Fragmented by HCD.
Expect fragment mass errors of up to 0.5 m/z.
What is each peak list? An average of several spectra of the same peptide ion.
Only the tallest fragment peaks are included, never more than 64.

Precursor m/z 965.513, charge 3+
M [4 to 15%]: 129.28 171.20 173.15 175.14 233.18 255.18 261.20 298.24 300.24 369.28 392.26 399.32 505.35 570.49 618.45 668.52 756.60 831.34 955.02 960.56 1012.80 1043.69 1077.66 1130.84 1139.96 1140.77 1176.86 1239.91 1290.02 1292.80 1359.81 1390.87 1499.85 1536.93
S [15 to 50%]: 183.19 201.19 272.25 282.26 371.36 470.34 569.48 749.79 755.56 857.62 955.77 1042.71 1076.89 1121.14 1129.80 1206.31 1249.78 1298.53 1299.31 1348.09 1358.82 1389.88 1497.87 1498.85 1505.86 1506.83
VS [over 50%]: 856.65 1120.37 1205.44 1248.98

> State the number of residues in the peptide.
28 residues long.

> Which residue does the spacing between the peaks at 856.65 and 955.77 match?
Difference 99.12, in line with valine (V) (residue mass 99.07).

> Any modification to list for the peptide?
No, there is none to report.

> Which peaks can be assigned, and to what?
175.14 (y1 +R), 272.25 (y2 +P), 371.36 (y3 +V), 470.34 (y4 +V), 569.48 (y5 +V), 668.52 (y6 +V), 755.56 (y7 +S), 856.65 (y8 +T), 955.77 (y9 +V), 1042.71 (y10 +S), 1129.80 (y11 +S), 1292.80 (y12 +Y), 1389.88 (y13 +P), 1536.93 (y14 +F), 955.02 (y17(2+) +RTD), 1012.80 (y18(2+) +D), 1076.89 (y20(2+) +GA), 1120.37 (y21(2+) +S), 1176.86 (y22(2+) +L), 1205.44 (y23(2+) +G), 1248.98 (y24(2+) +S), 1298.53 (y25(2+) +V), 1348.09 (y26(2+) +V), 201.19 (b2 +VT), 300.24 (b3 +V), 399.32 (b4 +V), 1358.82 (b14), 1505.86 (b15 +F), 1239.91 (y24-H2O(2+)), 183.19 (b2-H2O), 282.26 (b3-H2O), 173.15 (a2), 570.49 (y5 isotope), 756.60 (y7 isotope), 857.62 (y8 isotope), 1043.69 (y10 isotope), 1130.84 (y11 isotope), 1359.81 (b14 isotope), 1390.87 (y13 isotope), 1506.83 (b15 isotope)

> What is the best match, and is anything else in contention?
VTVVSGLSGADRTDFPYSSVTSVVVVPR (prob. 0.99)

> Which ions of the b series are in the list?
b2, b3, b4, b14 and b15.

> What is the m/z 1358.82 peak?
For m/z 1358.82, the assignment is b14: the first 14 residues (VTVVSGLSGADRTD), charge 1+.